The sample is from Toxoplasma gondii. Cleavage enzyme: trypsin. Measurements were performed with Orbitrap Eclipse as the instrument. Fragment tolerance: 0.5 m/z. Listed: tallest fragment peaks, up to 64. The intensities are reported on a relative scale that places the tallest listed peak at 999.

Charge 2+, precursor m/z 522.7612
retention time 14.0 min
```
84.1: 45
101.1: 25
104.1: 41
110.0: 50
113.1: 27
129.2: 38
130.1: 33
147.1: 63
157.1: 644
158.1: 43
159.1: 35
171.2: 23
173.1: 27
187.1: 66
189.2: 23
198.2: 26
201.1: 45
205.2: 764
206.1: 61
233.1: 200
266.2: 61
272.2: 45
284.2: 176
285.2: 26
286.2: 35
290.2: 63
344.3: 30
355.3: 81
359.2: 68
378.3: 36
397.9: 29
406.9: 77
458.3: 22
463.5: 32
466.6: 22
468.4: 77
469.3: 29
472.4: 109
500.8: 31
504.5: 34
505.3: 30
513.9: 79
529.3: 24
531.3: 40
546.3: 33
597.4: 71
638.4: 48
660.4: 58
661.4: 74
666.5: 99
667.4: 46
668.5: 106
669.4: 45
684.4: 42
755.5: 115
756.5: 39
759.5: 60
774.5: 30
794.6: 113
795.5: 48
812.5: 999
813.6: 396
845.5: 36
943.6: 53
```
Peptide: TMGSAELAHK
Match confidence: 0.99
Mods: none
Chemical formula: C43H73N13O15S
Monoisotopic mass: 1043.5070 Da
Error: +0.8 ppm
Bonds covered: 9 of 9
From protein: Uncharacterized protein (TGME49_268830, S8F0X4)
Residues: 496-505
Taxon: Toxoplasma gondii
What each peak is:
812.5	y8
205.2	a2
813.6	y8 isotope
233.1	b2
284.2	y2
755.5	y7
794.6	y8-H2O
472.4	y9++
668.5	y6
355.3	y3
468.4	y4
597.4	y5
359.2	b4-H2O
147.1	y1
290.2	b3
266.2	y2-H2O
110.0	imm(H)
272.2	b3-H2O
669.4	y6 isotope
104.1	imm(M)
756.5	y7 isotope
129.2	y1-H2O
378.3	y7++
469.3	y4 isotope